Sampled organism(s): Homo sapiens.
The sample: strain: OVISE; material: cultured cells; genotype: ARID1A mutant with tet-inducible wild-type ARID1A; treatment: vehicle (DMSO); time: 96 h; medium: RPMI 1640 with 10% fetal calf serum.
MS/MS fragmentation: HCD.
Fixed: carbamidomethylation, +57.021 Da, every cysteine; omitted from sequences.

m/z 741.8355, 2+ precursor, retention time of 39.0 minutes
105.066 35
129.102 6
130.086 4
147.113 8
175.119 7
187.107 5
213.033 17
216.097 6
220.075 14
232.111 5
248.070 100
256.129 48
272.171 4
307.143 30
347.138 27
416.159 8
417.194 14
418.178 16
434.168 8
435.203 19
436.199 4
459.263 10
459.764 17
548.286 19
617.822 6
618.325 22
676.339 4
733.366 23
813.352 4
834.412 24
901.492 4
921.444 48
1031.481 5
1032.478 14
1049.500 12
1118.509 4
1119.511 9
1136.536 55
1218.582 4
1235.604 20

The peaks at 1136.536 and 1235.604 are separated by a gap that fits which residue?
The residue matching the gap of 99.068 is valine (V), residue mass 99.068.

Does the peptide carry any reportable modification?
Nope.

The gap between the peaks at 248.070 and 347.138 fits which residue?
Spacing 99.068 -> valine (V), residue mass 99.068.

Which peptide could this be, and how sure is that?
SCVSQSTGQIQCK
How sure: 0.99
Not ruled out: none in contention

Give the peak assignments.
y1 +K 147.113
y2 +C 307.143
y3 +Q 435.203
y4 +I 548.286
y5 +Q 676.339
y6 +G 733.366
y7 +T 834.412
y8 +S 921.444
y9 +Q 1049.500
y10 +S 1136.536
y11 +V 1235.604
b2 +SC 248.070
b3 +V 347.138
b4 +S 434.168
y1-H2O 129.102
y1-NH3 130.086
y3-H2O 417.194
y3-NH3 418.178
y9-NH3 1032.478
y10-NH3 1119.511
y11-NH3 1218.582
b4-H2O 416.159
a2 220.075
int(VS) 187.107
int(SQ) 216.097

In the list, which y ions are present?
y1, y2, y3, y4, y5, y6, y7, y8, y9, y10 and y11.

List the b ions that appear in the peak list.
b2, b3 and b4.

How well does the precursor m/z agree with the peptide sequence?
Theoretical m/z = 741.8374, thus error = -2.6 ppm.

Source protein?
Claudin-1 (CLDN1, O95832), residues 53 to 65.